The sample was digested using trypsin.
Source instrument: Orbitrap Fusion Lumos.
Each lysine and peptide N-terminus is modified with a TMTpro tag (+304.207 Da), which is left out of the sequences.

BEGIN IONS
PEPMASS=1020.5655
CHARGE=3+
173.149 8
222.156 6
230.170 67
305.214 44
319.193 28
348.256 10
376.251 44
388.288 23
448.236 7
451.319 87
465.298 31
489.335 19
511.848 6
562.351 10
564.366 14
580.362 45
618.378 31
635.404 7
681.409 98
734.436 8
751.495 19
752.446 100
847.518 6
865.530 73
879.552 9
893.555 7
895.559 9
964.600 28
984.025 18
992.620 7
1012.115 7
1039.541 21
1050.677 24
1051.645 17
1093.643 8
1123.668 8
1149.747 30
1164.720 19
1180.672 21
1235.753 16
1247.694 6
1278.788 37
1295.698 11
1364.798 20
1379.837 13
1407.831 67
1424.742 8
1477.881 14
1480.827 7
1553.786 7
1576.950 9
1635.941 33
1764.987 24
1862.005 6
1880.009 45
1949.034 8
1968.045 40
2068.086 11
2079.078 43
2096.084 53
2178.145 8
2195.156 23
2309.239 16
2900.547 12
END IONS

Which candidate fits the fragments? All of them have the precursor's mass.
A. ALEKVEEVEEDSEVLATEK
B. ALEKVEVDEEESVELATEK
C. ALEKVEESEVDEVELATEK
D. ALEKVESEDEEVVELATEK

Pick A, ALEKVEEVEEDSEVLATEK.

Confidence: confident, 99%
Identified fragments:
m/z 451.319: y1 +K
m/z 580.362: y2 +E
m/z 681.409: y3 +T
m/z 752.446: y4 +A
m/z 865.530: y5 +L
m/z 964.600: y6 +V
m/z 1093.643: y7 +E
m/z 1180.672: y8 +S
m/z 1295.698: y9 +D
m/z 1424.742: y10 +E
m/z 1553.786: y11 +E
m/z 376.251: b1 +A
m/z 489.335: b2 +L
m/z 618.378: b3 +E
m/z 1050.677: b4 +K
m/z 1149.747: b5 +V
m/z 1278.788: b6 +E
m/z 1407.831: b7 +E
m/z 1635.941: b9 +VE
m/z 1764.987: b10 +E
m/z 1880.009: b11 +D
m/z 984.025: b12^2+ +S
m/z 2096.084: b13 +E
m/z 2195.156: b14 +V
m/z 562.351: y2-H2O
m/z 734.436: y4-H2O
m/z 847.518: y5-H2O
m/z 1862.005: b11-H2O
m/z 1949.034: b12-H2O
m/z 1039.541: b13-H2O^2+
m/z 2178.145: b14-NH3
m/z 348.256: a1
m/z 1379.837: a7
m/z 2068.086: a13
m/z 305.214: cleaved tag